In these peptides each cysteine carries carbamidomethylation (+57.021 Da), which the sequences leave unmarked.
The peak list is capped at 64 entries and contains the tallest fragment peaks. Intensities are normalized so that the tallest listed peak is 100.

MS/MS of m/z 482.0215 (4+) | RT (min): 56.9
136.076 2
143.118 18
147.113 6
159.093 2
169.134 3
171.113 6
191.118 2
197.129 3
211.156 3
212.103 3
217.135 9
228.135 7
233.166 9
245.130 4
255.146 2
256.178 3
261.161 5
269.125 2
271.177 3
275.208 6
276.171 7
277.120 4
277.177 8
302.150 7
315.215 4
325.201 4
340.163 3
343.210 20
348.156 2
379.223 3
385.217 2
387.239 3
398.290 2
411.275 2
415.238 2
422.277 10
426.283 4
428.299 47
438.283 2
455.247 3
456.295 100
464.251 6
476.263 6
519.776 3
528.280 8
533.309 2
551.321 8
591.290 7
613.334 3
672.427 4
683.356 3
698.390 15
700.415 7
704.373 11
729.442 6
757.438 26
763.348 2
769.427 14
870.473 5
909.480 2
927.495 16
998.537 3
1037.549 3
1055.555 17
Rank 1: RVSIPFGIGAGTAFEFKK (firm, 99%)
Modified residues: none | Bonds covered: 16 of 17 | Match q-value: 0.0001
Labelled peaks:
136.076 2 unknown
143.118 18 GI-CO internal
147.113 6 y1
159.093 2 unknown
169.134 3 unknown
171.113 6 GI internal
191.118 2 unknown
197.129 3 unknown
211.156 3 unknown
212.103 3 unknown
217.135 9 PF-CO internal
228.135 7 GIG internal
233.166 9 unknown
245.130 4 PF internal
255.146 2 unknown
256.178 3 b2
261.161 5 unknown
269.125 2 unknown
271.177 3 unknown
275.208 6 y2
276.171 7 FK internal
277.120 4 FE internal
277.177 8 b5²⁺
302.150 7 PFG internal
315.215 4 a3
325.201 4 b3-H2O
340.163 3 unknown
343.210 20 b3
348.156 2 AFE internal
379.223 3 b7²⁺
385.217 2 y6²⁺
387.239 3 unknown
398.290 2 unknown
411.275 2 unknown
415.238 2 IPFG internal
422.277 10 y3
426.283 4 unknown
428.299 47 a4
438.283 2 b4-H2O
455.247 3 y8-H2O²⁺
456.295 100 b4
464.251 6 y8²⁺
476.263 6 unknown
519.776 3 unknown
528.280 8 y10²⁺
533.309 2 y4-H2O
551.321 8 y4
591.290 7 unknown
613.334 3 y12²⁺
672.427 4 unknown
683.356 3 unknown
698.390 15 y5
700.415 7 b6
704.373 11 unknown
729.442 6 a7
757.438 26 b7
763.348 2 unknown
769.427 14 y6
870.473 5 y7
909.480 2 y8-H2O
927.495 16 y8
998.537 3 y9
1037.549 3 y10-H2O
1055.555 17 y10

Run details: Conditions of this sample: organism: Arabidopsis thaliana; strain: Columbia; material: submerged culture medium; genotype: wild type; medium: B5 liquid medium with 1% sucrose; extract: Lys-C/trypsin digest. The digesting enzyme was trypsin. Run on Q Exactive, fragmented with HCD.